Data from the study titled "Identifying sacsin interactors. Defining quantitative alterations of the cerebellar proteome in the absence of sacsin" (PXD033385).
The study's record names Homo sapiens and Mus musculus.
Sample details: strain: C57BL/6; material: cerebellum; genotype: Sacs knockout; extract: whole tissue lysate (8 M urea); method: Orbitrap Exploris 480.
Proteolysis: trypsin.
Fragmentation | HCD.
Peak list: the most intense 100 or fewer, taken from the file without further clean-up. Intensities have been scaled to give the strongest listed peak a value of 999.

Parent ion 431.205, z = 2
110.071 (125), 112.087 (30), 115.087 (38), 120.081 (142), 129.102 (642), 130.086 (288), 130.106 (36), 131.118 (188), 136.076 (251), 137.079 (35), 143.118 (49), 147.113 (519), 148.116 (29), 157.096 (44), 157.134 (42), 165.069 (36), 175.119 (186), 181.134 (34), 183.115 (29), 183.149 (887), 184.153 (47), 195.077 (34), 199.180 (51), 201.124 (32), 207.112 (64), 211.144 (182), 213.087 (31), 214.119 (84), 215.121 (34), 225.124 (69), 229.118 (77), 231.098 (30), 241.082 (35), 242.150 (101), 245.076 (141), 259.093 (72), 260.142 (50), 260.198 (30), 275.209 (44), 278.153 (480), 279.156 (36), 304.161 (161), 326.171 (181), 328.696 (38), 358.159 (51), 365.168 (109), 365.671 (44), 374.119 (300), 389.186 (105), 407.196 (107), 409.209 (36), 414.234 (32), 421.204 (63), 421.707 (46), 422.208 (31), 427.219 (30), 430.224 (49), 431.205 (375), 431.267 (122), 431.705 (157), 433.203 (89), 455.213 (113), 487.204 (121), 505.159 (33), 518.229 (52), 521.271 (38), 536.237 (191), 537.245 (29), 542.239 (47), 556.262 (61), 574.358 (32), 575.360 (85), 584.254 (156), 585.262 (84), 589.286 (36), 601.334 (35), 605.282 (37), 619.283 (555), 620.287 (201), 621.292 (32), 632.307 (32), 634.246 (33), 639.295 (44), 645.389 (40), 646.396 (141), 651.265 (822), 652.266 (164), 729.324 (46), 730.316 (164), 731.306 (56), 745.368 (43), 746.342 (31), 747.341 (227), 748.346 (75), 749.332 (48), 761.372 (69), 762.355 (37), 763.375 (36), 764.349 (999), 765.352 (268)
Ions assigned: y1 (147.113) | y2 (278.153) | y3 (407.196) | y4 (536.237) | y5 (651.265) | y6 (764.349) | b2 (211.144) | b3 (326.171) | b4 (455.213) | b5 (584.254) | y1-H2O (129.102) | y1-NH3 (130.086) | y2-H2O (260.142) | y3-H2O (389.186) | y4-H2O (518.229) | y6-H2O (746.342) | a2 (183.149) | a4 (427.219) | a5 (556.262) | precursor^2 (431.205) | LD-CO internal (201.124) | LD internal (229.118) | EE-CO internal (231.098) | EE-H2O internal (241.082) | DE internal (245.076) | EE internal (259.093) | LDE internal (358.159) | DEE internal (374.119) | LDEE internal (487.204) | DEEM internal (505.159) | y1-H2O+i (130.106) | y1+i (148.116) | a2+i (184.153) | y2+i (279.156) | precursor^2+i (431.705) | y4+i (537.245) | b5+i (585.262) | y5+i (652.266) | y6+i (765.352)
Suggested sequence: PLDEEMK
Reliability: 99%
Mods: none
Chemical formula: C36H60N8O14S
Theoretical neutral mass: 860.3950 Da
Explained intensity: 63%
Bond coverage: 6 of 6
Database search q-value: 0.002
Neutral mass: 860.395 Da
Stretches of unproven order: none